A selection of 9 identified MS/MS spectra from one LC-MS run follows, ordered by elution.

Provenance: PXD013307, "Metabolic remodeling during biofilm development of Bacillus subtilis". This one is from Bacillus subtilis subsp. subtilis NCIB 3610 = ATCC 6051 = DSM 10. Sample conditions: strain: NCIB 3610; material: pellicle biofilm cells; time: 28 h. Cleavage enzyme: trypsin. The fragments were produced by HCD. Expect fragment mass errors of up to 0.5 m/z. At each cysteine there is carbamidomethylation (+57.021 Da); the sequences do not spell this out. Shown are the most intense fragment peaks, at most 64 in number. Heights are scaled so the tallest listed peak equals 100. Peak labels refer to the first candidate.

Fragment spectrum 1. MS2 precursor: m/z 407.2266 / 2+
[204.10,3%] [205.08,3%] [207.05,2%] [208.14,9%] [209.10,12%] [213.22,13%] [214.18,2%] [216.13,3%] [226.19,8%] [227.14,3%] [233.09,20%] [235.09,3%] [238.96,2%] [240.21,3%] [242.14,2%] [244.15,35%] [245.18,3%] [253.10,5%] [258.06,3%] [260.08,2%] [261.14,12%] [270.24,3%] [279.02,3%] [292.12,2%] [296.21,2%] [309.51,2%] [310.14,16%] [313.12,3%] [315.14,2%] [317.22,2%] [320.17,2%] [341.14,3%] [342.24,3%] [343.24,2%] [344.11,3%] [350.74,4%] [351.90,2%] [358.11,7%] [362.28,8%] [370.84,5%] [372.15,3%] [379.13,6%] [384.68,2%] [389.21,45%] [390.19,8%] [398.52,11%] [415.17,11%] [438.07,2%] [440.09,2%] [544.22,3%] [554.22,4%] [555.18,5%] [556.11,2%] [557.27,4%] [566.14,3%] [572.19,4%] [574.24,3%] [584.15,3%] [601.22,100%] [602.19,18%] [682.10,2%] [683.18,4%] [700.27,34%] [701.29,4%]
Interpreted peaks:
- y2, 244.15
- y3, 358.11
- y4, 415.17
- y4^2+, 208.14
- y5, 544.22
- y6, 601.22
- y7, 700.27
- b2, 213.22
- y3-NH3, 341.14
- a3, 242.14
- y6 isotope, 602.19
- y7 isotope, 701.29
Peptide matches: {"IVGEGNPK": "99%"}
PTMs: none | Molecular formula: C35H60N10O12 | Calculated mass: 812.4392 Da | Order not shown by the fragments: P7-K8

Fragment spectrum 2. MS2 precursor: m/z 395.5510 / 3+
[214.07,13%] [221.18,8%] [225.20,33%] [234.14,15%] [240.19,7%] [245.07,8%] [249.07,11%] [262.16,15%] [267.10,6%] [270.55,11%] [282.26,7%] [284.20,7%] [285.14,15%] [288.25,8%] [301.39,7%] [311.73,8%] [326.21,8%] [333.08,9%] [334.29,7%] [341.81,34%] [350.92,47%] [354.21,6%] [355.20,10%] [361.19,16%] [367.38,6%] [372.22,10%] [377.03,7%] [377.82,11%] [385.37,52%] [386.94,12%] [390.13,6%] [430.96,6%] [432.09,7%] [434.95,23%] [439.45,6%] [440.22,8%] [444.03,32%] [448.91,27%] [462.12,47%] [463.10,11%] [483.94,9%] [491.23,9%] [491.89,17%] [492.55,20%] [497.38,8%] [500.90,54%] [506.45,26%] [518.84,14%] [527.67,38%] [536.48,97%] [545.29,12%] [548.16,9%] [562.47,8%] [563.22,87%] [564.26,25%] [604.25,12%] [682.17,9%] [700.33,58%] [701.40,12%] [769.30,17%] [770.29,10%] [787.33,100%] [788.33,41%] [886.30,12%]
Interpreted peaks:
- y2, 262.16
- y3, 361.19
- y5, 563.22
- y5^2+, 282.26
- y6, 700.33
- y6^2+, 350.92
- y7, 787.33
- y8, 886.30
- y8^2+, 444.03
- y9^2+, 500.90
- y10^2+, 536.48
- b6^2+, 311.73
- y2-NH3, 245.07
- y5-H2O, 545.29
- y7-H2O, 769.30
- y9-H2O^2+, 491.89
- b6-H2O, 604.25
- b5-H2O^2+ or y6^3+, 234.14
- y4 or b9^2+, 462.12
- y5 isotope, 564.26
- y6 isotope, 701.40
- y7-H2O isotope, 770.29
- y7 isotope, 788.33
Peptide matches: {"LANVSHTTVSR": "99%"}
PTMs: none | Molecular formula: C49H85N17O17 | Calculated mass: 1183.6309 Da | Order not shown by the fragments: S10-R11

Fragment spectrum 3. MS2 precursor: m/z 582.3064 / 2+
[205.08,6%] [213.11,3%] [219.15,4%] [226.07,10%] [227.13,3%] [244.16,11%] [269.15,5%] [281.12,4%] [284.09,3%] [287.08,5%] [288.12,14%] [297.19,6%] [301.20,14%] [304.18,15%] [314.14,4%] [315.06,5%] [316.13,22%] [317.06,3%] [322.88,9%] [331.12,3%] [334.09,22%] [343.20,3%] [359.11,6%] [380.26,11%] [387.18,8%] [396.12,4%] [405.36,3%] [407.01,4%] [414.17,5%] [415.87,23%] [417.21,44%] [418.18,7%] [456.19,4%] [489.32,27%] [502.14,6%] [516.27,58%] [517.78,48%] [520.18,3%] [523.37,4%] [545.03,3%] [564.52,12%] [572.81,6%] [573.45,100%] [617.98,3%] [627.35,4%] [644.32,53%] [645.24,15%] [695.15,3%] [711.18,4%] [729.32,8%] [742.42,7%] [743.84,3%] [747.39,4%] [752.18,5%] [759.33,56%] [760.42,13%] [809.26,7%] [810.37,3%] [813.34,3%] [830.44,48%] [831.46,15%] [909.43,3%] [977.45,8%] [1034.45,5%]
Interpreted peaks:
- y2, 304.18
- y3, 417.21
- y4, 516.27
- y5, 644.32
- y5^2+, 322.88
- y6, 759.33
- y6^2+, 380.26
- y7, 830.44
- y7^2+, 415.87
- y8, 977.45
- y8^2+, 489.32
- y9, 1034.45
- y9^2+, 517.78
- b3, 334.09
- b5, 520.18
- b7, 747.39
- y2-NH3, 287.08
- y5-NH3, 627.35
- y6-NH3, 742.42
- y7-NH3, 813.34
- b3-H2O, 316.13
- b4-H2O, 387.18
- b5-H2O, 502.14
- b7-H2O, 729.32
- precursor-H2O^2+, 573.45
- y3 isotope, 418.18
- y5 isotope, 645.24
- y6 isotope, 760.42
- y7 isotope, 831.46
Peptide matches: {"EGFADKVIER": "99%"}
PTMs: none | Molecular formula: C51H82N14O17 | Calculated mass: 1162.5982 Da | Order not shown by the fragments: E9-R10

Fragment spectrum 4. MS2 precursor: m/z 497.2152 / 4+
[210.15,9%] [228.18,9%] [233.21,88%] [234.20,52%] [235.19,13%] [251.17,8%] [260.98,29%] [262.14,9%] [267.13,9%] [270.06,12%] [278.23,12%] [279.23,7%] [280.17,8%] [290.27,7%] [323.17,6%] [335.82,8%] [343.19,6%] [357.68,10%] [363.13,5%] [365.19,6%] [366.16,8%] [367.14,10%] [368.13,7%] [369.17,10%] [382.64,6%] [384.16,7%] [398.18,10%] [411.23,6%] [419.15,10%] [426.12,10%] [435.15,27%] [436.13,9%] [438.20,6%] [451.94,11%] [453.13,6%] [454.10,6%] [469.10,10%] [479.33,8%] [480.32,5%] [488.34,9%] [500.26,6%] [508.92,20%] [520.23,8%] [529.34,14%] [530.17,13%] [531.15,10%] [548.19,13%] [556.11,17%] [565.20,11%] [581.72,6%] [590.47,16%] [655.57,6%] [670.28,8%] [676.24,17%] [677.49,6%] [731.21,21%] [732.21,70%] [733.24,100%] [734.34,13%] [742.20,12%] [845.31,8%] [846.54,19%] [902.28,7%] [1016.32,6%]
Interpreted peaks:
- y3, 419.15
- y3^2+, 210.15
- y4, 556.11
- y5, 742.20
- y6, 902.28
- y7, 1016.32
- y7^2+, 508.92
- y8^2+, 590.47
- y9^2+, 655.57
- b3, 435.15
- b4, 548.19
- b5, 676.24
- a4, 520.23
- b3 isotope, 436.13
Peptide matches: {"YRDLQMYNCWHEDR": "99%"}
PTMs: only the fixed ones | Molecular formula: C85H120N26O26S2 | Calculated mass: 1984.8309 Da | Order not shown by the fragments: Y1-D3, E12-R14

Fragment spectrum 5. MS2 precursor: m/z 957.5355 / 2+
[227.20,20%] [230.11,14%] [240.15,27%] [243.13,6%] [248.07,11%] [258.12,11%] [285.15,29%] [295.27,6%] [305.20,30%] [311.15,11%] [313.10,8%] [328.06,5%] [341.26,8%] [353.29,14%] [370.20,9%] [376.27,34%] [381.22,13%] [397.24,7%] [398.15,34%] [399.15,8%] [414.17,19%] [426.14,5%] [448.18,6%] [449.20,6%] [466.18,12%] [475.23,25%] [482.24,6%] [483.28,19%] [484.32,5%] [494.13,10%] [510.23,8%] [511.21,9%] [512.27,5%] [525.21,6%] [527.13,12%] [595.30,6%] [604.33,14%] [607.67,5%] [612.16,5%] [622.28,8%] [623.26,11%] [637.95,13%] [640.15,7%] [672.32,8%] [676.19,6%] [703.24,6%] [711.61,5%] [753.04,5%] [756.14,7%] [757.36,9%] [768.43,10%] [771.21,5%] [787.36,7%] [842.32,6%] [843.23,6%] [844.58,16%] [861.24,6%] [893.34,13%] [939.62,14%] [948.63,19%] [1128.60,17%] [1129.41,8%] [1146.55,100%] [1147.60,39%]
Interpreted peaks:
- y2, 248.07
- y3, 305.20
- y4, 376.27
- y5, 475.23
- y6, 604.33
- y7, 703.24
- y11^2+, 525.21
- y12, 1146.55
- y13^2+, 637.95
- b2, 227.20
- b3, 341.26
- b4, 398.15
- b5, 511.21
- b7, 768.43
- y2-H2O, 230.11
- y12-H2O, 1128.60
- b4-NH3, 381.22
- b5-NH3, 494.13
- b6-H2O, 622.28
- b6-NH3, 623.26
- a3, 313.10
- a4, 370.20
- a5, 483.28
- y17^2+ or y9-NH3, 844.58
- b4 isotope, 399.15
- y12-H2O isotope, 1129.41
- y12 isotope, 1147.60
Peptide matches: {"LLNGLEKPTSGTVEVAGTK": "99%"}
PTMs: none | Molecular formula: C83H144N22O29 | Calculated mass: 1913.0470 Da | Order not shown by the fragments: T9-T12, T18-K19

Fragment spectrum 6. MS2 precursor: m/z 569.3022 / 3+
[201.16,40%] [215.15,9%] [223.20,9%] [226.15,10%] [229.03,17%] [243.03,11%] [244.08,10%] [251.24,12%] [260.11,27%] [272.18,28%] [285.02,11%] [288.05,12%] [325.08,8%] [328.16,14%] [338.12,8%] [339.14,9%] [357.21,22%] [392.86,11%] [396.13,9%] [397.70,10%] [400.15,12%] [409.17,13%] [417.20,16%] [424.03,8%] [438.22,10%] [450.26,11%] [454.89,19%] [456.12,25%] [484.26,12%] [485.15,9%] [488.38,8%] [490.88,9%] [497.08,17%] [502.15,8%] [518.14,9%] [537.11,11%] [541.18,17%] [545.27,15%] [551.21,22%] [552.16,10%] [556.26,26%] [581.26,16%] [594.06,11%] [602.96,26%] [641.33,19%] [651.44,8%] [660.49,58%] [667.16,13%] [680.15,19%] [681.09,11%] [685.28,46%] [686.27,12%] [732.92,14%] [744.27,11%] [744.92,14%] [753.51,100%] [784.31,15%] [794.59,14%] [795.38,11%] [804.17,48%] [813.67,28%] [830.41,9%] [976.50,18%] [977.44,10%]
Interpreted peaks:
- y2, 260.11
- y3, 357.21
- y5, 641.33
- y8, 976.50
- y9^2+, 545.27
- y11^2+, 660.49
- y12^2+, 753.51
- y13^2+, 804.17
- b2, 201.16
- b4, 502.15
- b4-H2O, 484.26
- y8 isotope, 977.44
Peptide matches: {"VTWDDLYGDRKPLK": "99%"}
PTMs: none | Molecular formula: C78H120N20O23 | Calculated mass: 1704.8835 Da | Order not shown by the fragments: Y7-D9, R10-K11, L13-K14

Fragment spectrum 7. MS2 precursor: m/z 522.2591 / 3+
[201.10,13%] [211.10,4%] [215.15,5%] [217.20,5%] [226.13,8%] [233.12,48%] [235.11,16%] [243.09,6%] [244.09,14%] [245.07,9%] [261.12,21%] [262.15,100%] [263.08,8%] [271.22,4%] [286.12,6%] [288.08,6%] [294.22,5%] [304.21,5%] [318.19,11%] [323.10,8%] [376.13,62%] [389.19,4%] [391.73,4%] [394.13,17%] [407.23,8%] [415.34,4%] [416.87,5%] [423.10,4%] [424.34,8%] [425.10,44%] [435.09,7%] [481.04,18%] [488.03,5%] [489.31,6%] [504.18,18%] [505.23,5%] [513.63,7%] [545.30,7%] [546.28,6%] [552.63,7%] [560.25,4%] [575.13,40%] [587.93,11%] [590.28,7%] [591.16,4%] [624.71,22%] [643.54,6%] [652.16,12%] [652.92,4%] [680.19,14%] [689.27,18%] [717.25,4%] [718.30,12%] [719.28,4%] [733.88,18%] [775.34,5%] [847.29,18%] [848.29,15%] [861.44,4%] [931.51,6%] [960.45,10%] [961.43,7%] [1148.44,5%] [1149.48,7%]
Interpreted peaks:
- y3, 489.31
- y4, 590.28
- y7, 960.45
- y7^2+, 481.04
- y9, 1148.44
- y9^2+, 575.13
- y10^2+, 624.71
- y11^2+, 689.27
- b3, 318.19
- y2-NH3, 286.12
- y6^2+ or b8^2+, 424.34
- y5 or b7, 718.30
- b8 or y6, 847.29
- y7 isotope, 961.43
Peptide matches: {"GMEVGMIEQTWKR": "99%"}
PTMs: none | Molecular formula: C67H109N19O20S2 | Calculated mass: 1563.7538 Da | Order not shown by the fragments: G1-M2, G5-M6, I7-Q9, W11-R13

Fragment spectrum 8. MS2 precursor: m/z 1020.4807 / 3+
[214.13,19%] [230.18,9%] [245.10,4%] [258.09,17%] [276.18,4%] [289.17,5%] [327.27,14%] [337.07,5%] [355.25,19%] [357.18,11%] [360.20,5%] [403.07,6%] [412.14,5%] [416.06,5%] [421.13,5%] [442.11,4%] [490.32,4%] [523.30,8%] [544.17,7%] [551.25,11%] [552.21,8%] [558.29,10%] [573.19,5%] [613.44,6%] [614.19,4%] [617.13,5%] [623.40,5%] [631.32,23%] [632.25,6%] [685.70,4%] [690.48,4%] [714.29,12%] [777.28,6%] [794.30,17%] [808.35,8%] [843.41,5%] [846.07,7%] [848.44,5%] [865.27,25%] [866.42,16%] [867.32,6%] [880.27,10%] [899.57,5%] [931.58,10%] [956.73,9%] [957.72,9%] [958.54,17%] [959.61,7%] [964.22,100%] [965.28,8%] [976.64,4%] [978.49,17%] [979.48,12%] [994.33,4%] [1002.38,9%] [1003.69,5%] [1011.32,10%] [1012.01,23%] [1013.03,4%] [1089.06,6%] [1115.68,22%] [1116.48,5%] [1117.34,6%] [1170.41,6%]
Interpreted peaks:
- y4, 544.17
- y5, 631.32
- y6, 794.30
- y7, 865.27
- y8, 978.49
- y9, 1115.68
- y9^2+, 558.29
- y15^2+, 880.27
- y23^3+, 931.58
- y7-NH3, 848.44
- b17-H2O^2+ or y24^3+, 964.22
- y5 isotope, 632.25
- y8 isotope, 979.48
- y9 isotope, 1116.48
Peptide matches: {"VAPPCPVYEQCGGCQLQHLAYSQQLR": "90%"}
PTMs: only the fixed ones | Molecular formula: C131H203N39O40S3 | Calculated mass: 3058.4212 Da | Order not shown by the fragments: V1-P3, P4-C11, G12-Q17, Q23-R26

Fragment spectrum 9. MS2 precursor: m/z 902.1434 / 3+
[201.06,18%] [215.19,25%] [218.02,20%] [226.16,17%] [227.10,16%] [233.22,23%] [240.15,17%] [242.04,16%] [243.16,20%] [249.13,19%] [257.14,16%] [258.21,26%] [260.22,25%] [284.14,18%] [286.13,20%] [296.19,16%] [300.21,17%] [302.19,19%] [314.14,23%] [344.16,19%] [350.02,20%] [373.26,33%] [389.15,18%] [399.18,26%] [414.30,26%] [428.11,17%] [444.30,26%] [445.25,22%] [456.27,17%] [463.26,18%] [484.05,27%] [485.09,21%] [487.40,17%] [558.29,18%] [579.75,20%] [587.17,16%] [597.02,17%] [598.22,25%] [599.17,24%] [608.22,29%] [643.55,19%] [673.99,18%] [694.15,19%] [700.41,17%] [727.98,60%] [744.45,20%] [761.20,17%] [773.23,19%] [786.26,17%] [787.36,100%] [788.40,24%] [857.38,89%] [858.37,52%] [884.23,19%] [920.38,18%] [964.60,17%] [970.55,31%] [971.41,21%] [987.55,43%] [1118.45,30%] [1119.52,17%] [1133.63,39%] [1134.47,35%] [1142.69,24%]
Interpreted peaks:
- y2, 260.22
- y3, 373.26
- y4, 444.30
- y8, 857.38
- y9, 970.55
- y10, 1133.63
- b3, 350.02
- b4, 463.26
- y2-NH3, 243.16
- b5-H2O, 558.29
- b13-H2O^2+, 727.98
- y8 isotope, 858.37
- y9 isotope, 971.41
- y10 isotope, 1134.47
Peptide matches: {"TTM[Oxidation]ILVTHDIDESVYLGNELAILK": "90%"}
PTMs: oxidation on M3 | Molecular formula: C120H198N28O40S | Calculated mass: 2703.4041 Da | Order not shown by the fragments: T1-M3, L5-V14, G17-L20, L23-K24